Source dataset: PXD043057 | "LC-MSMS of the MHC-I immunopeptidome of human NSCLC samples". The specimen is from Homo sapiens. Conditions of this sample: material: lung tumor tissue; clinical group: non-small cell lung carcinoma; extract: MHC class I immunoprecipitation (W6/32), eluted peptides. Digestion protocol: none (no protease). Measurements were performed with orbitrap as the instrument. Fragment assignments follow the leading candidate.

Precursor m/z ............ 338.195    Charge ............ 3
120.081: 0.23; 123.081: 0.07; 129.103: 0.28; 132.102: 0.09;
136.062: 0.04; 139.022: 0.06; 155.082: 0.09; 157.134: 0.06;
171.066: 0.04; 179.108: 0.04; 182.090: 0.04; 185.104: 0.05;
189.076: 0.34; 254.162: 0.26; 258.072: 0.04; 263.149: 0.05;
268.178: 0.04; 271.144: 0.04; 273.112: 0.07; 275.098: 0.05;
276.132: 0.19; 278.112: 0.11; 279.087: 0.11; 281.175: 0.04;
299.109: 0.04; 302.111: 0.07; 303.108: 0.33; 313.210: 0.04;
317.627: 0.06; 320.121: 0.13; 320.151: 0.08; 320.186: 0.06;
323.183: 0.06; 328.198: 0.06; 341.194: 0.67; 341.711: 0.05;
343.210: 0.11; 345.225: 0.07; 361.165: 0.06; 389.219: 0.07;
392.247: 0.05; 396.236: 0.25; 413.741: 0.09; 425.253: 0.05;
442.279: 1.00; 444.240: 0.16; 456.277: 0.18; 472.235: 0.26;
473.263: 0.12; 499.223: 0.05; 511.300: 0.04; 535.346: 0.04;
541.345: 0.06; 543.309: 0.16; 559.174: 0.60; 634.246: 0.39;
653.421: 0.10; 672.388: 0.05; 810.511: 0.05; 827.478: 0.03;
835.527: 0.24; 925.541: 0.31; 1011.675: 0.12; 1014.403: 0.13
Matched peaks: 345.225 is y3 +RAV | 442.279 is y4 +P | 541.345 is y5 +V | 672.388 is y6 +M | 925.541 is y8 +PR | 341.194 is b3 +SPR | 472.235 is b4 +M | 328.198 is y3-17 | 425.253 is y4-17 | 323.183 is b3-18 | 444.240 is a4
Best match: SPRMVPRAV
Certainty: 99%
Matched intensity: 31%
Cleavages seen: 5 of 8
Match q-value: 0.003
Protein's organism: Homo sapiens
Order taken from the database: P2-R3, R7-V9